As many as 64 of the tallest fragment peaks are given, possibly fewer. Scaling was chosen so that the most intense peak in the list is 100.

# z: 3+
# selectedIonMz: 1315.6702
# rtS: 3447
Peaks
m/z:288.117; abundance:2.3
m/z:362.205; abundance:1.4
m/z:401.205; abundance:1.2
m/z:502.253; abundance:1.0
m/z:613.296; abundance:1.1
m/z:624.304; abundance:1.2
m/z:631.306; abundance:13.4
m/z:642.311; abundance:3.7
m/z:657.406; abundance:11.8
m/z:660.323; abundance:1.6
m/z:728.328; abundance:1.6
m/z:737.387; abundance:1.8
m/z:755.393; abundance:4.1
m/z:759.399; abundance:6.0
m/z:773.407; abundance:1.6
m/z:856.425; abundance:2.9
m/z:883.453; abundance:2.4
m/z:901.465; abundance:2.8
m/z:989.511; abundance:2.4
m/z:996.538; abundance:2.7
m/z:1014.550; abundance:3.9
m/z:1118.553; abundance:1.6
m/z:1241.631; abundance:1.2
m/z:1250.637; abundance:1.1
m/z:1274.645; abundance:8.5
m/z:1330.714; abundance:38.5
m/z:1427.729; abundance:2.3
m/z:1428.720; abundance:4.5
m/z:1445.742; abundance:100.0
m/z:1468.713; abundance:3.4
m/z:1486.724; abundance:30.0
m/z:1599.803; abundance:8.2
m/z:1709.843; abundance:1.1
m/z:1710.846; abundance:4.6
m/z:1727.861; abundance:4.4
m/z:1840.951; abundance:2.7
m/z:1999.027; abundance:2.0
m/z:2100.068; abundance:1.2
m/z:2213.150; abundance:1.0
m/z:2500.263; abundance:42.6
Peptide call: LSGYRPQFYFRTTDITGTIQLPDGVEMVKPGDNTK
Conf.: strong
PTMs: none | Chemical formula: C176H274N46O55S | Monoisotopic mass: 3943.9778 Da | Precursor mass error: +2.8 ppm | Cleavages seen: 13 of 34 | Precursor neutral mass: 3943.989 Da
Peak annotations: 362.205 = y3+, 631.306 = y6+, 759.399 = y7+, 989.511 = y9+, 1118.553 = y10+, 1274.645 = y12+, 1486.724 = y14+, 1599.803 = y15+, 1727.861 = y16+, 1840.951 = y17+, 1999.027 = y19+, 2100.068 = y20+, 2213.150 = y21+, 613.296 = y6-H2O+, 1468.713 = y14-H2O+, 1709.843 = y16-H2O+, 1710.846 = y16-NH3+

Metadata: The protein sample was treated with trypsin for digestion. Run on Q Exactive.